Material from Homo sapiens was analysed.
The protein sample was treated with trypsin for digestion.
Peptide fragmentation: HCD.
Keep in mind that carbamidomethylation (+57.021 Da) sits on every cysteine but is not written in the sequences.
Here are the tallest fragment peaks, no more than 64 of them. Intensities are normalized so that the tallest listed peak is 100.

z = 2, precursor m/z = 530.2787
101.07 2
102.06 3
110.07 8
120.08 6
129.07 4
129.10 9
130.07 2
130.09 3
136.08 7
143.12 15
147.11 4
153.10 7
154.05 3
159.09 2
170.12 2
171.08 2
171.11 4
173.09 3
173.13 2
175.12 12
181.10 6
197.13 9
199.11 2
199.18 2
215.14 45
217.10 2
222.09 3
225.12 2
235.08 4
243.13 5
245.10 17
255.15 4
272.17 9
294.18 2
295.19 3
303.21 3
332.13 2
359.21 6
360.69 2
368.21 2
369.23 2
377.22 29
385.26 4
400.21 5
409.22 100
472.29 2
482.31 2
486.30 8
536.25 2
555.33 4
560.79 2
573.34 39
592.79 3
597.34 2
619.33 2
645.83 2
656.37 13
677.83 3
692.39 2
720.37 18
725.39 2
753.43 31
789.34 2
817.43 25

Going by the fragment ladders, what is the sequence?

With m/z 530.2787 and charge 2+, the precursor has a neutral mass of 1058.543 Da.

y series, C-terminal residue first, counted from water plus a proton (19.018):
y1 175.12: +156.10 = R
y2 272.17: +97.05 = P
y3 385.26: +113.09 = L/I
y4 486.30: +101.04 = T
y5 573.34: +87.04 = S
y6 720.37: +147.03 = M(+15.99)
y7 817.43: +97.06 = P
Delta (MH+ - last y): 242.12 = a gap consistent with E + L/I, or K + N, or N + Q

That gives <gap 242.12>PM(ox)STLPR; these steps do not settle the rest. Any L could be I.

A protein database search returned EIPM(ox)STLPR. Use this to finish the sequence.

- EI: calculated 242.127, observed 242.12
Its calculated mass is 1058.543 Da, and the precursor gives 1058.543.

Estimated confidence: confident, 99%
Matched peaks: a1 (102.06) | y1 (175.12) | a2 (215.14) | internal-PM(ox)-CO (217.10) | b2-H2O (225.12) | internal-M(ox)S (235.08) | b2 (243.13) | internal-PM(ox) (245.10) | y2-NH3 (255.15) | y2 (272.17) | internal-PM(ox)S (332.13) | y6++ (360.69) | y7-CH4SO++ (377.22) | y3 (385.26) | y7-H2O++ (400.21) | y7++ (409.22) | y4 (486.30) | y5-H2O (555.33) | y5 (573.34) | y6-CH4SO (656.37) | y6 (720.37) | y7-CH4SO (753.43) | y7 (817.43)